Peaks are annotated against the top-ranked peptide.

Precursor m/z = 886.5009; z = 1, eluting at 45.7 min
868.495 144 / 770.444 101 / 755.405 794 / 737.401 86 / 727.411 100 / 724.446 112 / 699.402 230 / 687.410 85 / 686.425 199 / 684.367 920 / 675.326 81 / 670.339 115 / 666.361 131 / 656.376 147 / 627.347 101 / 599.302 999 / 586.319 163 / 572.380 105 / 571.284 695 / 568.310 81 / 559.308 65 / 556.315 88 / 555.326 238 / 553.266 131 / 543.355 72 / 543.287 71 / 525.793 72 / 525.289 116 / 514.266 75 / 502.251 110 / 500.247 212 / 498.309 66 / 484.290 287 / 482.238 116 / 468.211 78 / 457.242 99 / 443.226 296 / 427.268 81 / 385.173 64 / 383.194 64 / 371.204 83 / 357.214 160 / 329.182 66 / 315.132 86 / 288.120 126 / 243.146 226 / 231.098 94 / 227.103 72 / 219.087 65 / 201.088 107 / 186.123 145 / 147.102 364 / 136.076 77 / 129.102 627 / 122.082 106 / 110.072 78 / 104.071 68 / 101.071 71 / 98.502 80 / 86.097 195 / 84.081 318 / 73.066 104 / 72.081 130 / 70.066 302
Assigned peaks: b(8) (684.367), b(9) (755.405), b(7) (571.284), imm(K-NH3) (84.081), b(5) (443.226), int. GGK (243.146), b(6) (500.247), y(8) (686.425), imm(L/I) (86.097), a(8) (656.376), parent-H2O (868.495), b(8)-H2O (666.361), b(7)-H2O (553.266), b(6)-H2O (482.238), b(2) (201.088), y(6) (572.380), a(9) (727.411), b(9)-H2O (737.401), b(4) (315.132), a(7) (543.287)
Candidates, best first:
1. AEGGKGALAL, 99%
Elemental formula: C38H67N11O13
Mass error: +1.9 ppm
Share of listed intensity explained: 44%
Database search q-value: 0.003
Protein match: C-1-tetrahydrofolate synthase, cytoplasmic (MTHFD1, P11586)
Position in protein: 789-798
Species: Homo sapiens
Order not shown by the fragments: A1-E2

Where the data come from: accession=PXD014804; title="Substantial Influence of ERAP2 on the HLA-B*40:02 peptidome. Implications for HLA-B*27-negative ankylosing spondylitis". The biological source of the sample is Homo sapiens. Sample details: strain: HMy2.C1R transfected with HLA-B*40:02; material: B lymphoblastoid cells; extract: HLA class I-bound peptides (W6/32 immunoaffinity, acid elution). No digest: the peptides were measured without adding a protease. Measured on Q Exactive (HCD).